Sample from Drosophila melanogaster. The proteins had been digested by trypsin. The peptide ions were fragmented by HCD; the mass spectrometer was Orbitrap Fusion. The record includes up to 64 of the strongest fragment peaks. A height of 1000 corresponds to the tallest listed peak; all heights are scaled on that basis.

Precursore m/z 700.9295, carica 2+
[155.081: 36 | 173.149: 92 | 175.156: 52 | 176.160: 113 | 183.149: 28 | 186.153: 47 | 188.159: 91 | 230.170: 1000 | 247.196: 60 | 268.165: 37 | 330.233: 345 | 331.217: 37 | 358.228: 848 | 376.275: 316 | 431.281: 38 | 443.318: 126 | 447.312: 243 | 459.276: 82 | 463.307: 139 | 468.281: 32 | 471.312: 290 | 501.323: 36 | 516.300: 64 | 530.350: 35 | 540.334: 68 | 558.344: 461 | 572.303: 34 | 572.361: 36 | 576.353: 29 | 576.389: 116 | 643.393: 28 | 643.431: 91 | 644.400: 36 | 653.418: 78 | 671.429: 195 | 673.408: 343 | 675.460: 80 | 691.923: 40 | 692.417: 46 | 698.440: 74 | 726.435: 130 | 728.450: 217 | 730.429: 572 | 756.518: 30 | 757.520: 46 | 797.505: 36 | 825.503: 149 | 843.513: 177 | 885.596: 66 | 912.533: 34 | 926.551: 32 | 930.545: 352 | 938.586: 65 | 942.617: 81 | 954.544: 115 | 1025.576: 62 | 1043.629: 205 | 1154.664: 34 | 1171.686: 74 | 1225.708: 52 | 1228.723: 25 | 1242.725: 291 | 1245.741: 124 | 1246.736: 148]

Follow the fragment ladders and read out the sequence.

The precursor's neutral mass is 1399.844 Da, given m/z 700.9295 and charge 2+.

y series read C-terminus first; origin at water plus a proton (19.018):
y1 376.275: +357.257 = K(+229.16)
y2 447.312: +71.037 = A
y3 576.353: +129.041 = E
y4 673.408: +97.055 = P
y5 730.429: +57.021 = G
y6 843.513: +113.084 = L/I
y7 930.545: +87.032 = S
y8 1043.629: +113.084 = L/I
Last y ion to MH+: 357.22 = Q with the terminal +229.16

b series from the N-terminal end, starting value H+ (1.007):
b1 358.228: +357.221 = Q with the terminal +229.16
b2 471.312: +113.084 = L/I
b3 558.344: +87.032 = S
b4 671.429: +113.085 = L/I
b5 728.450: +57.021 = G
b6 825.503: +97.053 = P
b7 954.544: +129.041 = E
b8 1025.576: +71.032 = A
From the last b ion to the whole peptide (MH+, less water): 357.27 = K(+229.16)

The assignment is (tmt)-QISLGPEAK(tmt), and calculation gives its mass as 1399.844 Da. These steps cannot tell L from I.

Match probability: 99%
Ion assignments:
230.17  tag ion
358.23  b1
730.43  y5
558.34  b3
930.55  y7
330.23  a1
673.41  y4
376.28  y1
471.31  b2
447.31  y2
728.45  b5
1043.63  y8
671.43  b4
843.51  y6
825.50  b6
443.32  a2
954.54  b7
643.43  a4
653.42  b4-H2O
540.33  b3-H2O
1025.58  b8
692.42  p-NH3 2+
691.92  p-H2O 2+
268.17  int(LGP)
797.51  a6
155.08  int(GP)
530.35  a3
912.53  y7-H2O
926.55  a7
576.35  y3